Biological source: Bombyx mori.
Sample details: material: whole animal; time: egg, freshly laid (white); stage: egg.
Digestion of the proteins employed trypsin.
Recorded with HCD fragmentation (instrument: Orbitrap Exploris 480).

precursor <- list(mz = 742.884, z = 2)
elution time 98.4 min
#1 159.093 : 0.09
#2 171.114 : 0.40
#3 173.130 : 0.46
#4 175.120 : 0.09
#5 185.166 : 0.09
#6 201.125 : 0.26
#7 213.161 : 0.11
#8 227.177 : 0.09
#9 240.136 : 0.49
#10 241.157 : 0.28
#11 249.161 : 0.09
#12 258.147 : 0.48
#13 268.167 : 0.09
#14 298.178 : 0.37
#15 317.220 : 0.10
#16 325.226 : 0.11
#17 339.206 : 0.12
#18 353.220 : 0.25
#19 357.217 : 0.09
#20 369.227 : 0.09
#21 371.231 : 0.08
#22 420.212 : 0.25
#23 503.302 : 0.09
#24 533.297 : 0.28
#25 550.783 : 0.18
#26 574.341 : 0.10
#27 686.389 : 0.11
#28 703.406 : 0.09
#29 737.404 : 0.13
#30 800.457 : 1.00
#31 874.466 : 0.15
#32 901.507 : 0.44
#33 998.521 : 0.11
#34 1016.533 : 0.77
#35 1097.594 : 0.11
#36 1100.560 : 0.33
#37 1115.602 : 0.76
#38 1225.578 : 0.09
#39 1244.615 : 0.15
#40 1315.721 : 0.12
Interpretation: [+27.9949]-VIGSPEHYAWGIK
Confidence: highly likely, 85%
Molecular formula: C70H101N17O19
Calculated monoisotopic mass: 1483.7460 Da
Matched intensity: 33%
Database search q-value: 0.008
Interpreted peaks: 159.093 is Imm-W, 213.161 is a2, 240.136 is IGS-H2O internal, 241.157 is b2, 258.147 is IGS internal, 298.178 is b3, 317.220 is y3, 503.302 is y4, 550.783 is y9^2, 574.341 is y5, 737.404 is y6, 874.466 is y7, 1100.560 is y9, 1225.578 is b11, 1244.615 is y11